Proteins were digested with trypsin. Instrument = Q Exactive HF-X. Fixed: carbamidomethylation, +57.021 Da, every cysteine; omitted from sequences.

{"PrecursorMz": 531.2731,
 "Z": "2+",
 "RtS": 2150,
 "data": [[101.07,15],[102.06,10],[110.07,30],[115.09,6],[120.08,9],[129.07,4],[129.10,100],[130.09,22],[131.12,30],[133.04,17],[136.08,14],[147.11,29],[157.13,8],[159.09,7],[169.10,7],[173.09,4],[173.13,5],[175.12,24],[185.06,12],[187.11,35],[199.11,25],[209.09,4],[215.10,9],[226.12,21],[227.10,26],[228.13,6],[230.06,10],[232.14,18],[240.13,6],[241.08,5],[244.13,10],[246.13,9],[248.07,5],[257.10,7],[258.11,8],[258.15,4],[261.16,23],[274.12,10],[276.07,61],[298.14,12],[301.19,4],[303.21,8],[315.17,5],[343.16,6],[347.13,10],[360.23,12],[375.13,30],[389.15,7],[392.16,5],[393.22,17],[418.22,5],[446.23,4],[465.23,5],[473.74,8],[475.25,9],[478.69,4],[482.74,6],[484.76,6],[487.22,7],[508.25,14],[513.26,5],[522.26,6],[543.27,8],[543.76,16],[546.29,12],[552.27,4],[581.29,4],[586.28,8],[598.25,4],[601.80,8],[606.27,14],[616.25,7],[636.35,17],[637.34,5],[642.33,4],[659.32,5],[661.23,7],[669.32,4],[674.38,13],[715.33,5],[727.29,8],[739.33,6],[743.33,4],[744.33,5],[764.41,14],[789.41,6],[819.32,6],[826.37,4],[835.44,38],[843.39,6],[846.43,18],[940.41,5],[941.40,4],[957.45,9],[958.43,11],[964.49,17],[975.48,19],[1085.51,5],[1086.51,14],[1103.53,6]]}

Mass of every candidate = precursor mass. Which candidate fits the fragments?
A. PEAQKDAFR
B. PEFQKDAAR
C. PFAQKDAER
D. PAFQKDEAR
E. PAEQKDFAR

A (PEAQKDAFR).

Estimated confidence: near certain
Matched peaks: 101.07 Imm-Q; 102.06 Imm-E; 120.08 Imm-F; 175.12 y1; 199.11 a2; 209.09 b2-H2O; 227.10 b2; 298.14 b3; 315.17 int KDA; 393.22 y3; 418.22 y7^2+; 473.74 y8-H2O^2+; 482.74 y8^2+; 508.25 y4; 636.35 y5; 669.32 b6; 764.41 y6; 835.44 y7; 964.49 y8